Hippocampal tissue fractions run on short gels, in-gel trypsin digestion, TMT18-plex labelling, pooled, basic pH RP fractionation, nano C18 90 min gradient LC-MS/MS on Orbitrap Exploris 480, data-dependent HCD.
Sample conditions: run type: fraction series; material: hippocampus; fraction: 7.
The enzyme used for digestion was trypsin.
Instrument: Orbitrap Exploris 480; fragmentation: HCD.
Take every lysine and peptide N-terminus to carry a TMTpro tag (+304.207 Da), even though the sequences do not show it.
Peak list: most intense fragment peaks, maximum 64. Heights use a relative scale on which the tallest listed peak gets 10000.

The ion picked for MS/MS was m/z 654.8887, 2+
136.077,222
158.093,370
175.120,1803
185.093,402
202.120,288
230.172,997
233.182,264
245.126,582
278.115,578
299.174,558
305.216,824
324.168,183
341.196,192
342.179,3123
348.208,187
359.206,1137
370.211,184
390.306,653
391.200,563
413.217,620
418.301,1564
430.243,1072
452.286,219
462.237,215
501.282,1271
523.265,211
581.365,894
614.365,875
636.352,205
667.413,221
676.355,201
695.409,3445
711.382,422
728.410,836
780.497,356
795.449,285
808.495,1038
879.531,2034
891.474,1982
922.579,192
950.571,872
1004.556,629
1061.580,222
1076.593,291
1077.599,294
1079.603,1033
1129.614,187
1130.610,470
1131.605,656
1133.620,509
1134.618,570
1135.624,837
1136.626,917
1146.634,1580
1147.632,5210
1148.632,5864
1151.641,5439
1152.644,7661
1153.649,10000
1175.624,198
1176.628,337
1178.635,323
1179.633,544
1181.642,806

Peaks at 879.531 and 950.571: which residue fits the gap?
Delta = 71.040; match: alanine (A) (residue mass 71.037).

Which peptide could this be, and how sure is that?
LYNIAAPSR
Chance of being right: 99%
Alternative assignments: none

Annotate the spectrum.
136.077 is imm(Y) | 158.093 is y1-NH3 | 175.120 is y1 | 245.126 is y2-NH3 | 299.174 is y6-NH3 2+ | 305.216 is intact tag | 341.196 is y3-H2O | 342.179 is y3-NH3 | 359.206 is y3 | 370.211 is internal NIAA | 390.306 is a1 | 391.200 is internal YNI | 413.217 is y4-NH3 | 418.301 is b1 | 430.243 is y4 | 462.237 is internal YNIA | 501.282 is y5 | 581.365 is b2 | 614.365 is y6 | 667.413 is a3 | 695.409 is b3 | 711.382 is y7-NH3 | 728.410 is y7 | 780.497 is a4 | 808.495 is b4 | 879.531 is b5 | 891.474 is y8 | 922.579 is a6 | 950.571 is b6

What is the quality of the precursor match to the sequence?
Taking 654.8834 as the calculated m/z, the error equals +8.1 ppm.

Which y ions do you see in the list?
y1, y3, y4, y5, y6, y7 and y8.

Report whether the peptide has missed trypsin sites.
No missed cleavages.

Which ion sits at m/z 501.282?
m/z 501.282 corresponds to y5, i.e. the last 5 residues (AAPSR), charge 1+.